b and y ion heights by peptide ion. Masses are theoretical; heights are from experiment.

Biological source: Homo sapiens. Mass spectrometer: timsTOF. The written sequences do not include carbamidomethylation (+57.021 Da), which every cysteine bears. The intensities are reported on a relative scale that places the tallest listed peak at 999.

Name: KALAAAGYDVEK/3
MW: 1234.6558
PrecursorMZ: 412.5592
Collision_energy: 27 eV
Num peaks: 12
276.155 566 y2+
327.161 878 y5++
375.224 465 y3+
384.261 566 b4+
455.298 999 b5+
490.251 255 y4+
526.335 248 b6+
583.356 936 b7+
653.314 229 y5+
710.336 859 y6+
781.373 516 y7+
861.446 452 b9+

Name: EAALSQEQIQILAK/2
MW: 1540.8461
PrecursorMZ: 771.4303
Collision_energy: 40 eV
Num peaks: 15
218.150 909 y2+
272.124 774 b3+
331.234 648 y3+
385.208 405 b4+
444.318 504 y4+
572.377 567 y5+
685.461 738 y6+
729.341 477 b7+
813.519 774 y7+
857.400 468 b8+
942.562 999 y8+
1070.620 585 y9+
1157.652 288 y10+
1270.737 486 y11+
1341.774 486 y12+

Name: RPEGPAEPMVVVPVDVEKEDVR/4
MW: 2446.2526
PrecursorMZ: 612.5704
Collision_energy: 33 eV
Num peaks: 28
254.161 299 b2+
274.187 598 y2+
323.680 360 y5++
369.182 313 b7++
383.204 168 b3+
389.214 259 y3+
417.709 287 b8++
440.225 103 b4+
495.249 124 y8++
544.783 138 y9++
582.298 455 b11++
593.309 999 y10++
608.315 243 b6+
642.843 320 y11++
646.352 128 y5+
692.378 238 y12++
737.358 798 b7+
741.912 226 y13++
775.394 189 y6+
807.432 271 y14++
874.463 142 y7+
965.451 166 b9+
989.490 175 y8+
1064.519 138 b10+
1088.558 98 y9+
1163.588 61 b11+
1185.611 497 y10+
1284.679 135 y11+

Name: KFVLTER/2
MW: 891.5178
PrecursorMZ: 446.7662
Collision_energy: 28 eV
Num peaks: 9
276.171 204 b2+
375.239 315 b3+
405.209 219 y3+
488.323 173 b4+
518.293 368 y4+
589.371 105 b5+
617.362 817 y5+
718.413 202 b6+
764.430 999 y6+

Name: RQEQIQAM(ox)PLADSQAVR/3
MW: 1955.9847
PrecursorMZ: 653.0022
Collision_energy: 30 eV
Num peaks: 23
328.180 314 b5++
392.209 309 b6++
414.210 241 b3+
427.728 288 b7++
430.235 363 y8++
478.762 999 y9++
501.245 381 b8++
542.268 545 b4+
552.279 332 y10++
560.315 150 y5+
606.314 306 b10++
641.832 223 b11++
651.827 283 y12++
655.352 208 b5+
675.342 150 y6+
746.379 239 y7+
783.411 161 b6+
854.448 145 b7+
859.463 249 y8+
956.516 340 y9+
1001.483 135 b8+
1103.551 335 y10+
1174.589 169 y11+

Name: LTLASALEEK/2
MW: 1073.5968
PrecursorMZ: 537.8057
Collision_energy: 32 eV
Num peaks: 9
399.260 250 b4+
405.198 428 y3+
518.282 492 y4+
557.329 628 b6+
589.319 514 y5+
676.351 999 y6+
747.388 828 y7+
860.472 235 y8+
961.520 542 y9+

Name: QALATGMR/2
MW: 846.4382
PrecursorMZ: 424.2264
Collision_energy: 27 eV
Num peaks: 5
200.103 277 b2+
313.187 275 b3+
535.266 704 y5+
648.350 999 y6+
719.387 375 y7+

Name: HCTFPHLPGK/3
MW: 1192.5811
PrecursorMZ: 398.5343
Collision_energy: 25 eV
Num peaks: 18
298.097 369 b2+
301.187 999 y3+
322.136 732 b5++
390.666 331 b6++
398.229 802 y7++
399.145 713 b3+
414.271 547 y4+
447.208 623 b7++
524.245 369 b9++
528.768 929 y9++
546.213 229 b4+
551.330 344 y5+
643.266 948 b5+
648.383 490 y6+
780.325 528 b6+
795.451 388 y7+
893.409 420 b7+
896.499 210 y8+

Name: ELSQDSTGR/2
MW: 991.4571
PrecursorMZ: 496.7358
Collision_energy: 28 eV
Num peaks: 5
232.140 660 y2+
420.220 423 y4+
535.247 669 y5+
663.306 406 y6+
750.338 999 y7+

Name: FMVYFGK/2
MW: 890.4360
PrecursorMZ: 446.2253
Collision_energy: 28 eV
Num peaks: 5
279.116 254 b2+
351.203 583 y3+
514.266 701 y4+
613.334 999 y5+
744.375 379 y6+

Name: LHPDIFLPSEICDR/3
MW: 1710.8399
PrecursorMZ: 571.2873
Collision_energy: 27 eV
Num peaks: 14
290.146 447 y2+
348.203 333 b3+
438.698 795 y7++
450.177 666 y3+
463.230 333 b4+
495.240 447 y8++
563.261 253 y4+
576.314 855 b5+
692.303 283 y5+
723.382 999 b6+
779.335 412 y6+
836.466 646 b7+
876.388 452 y7+
1149.594 134 b10+

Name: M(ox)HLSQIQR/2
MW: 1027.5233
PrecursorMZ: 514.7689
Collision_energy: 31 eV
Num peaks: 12
285.102 159 b2+
303.178 84 y2+
398.186 131 b3+
416.262 87 y3+
485.218 66 b4+
544.320 56 y4+
613.276 87 b5+
631.352 693 y5+
726.360 89 b6+
744.436 999 y6+
854.419 53 b7+
881.495 68 y7+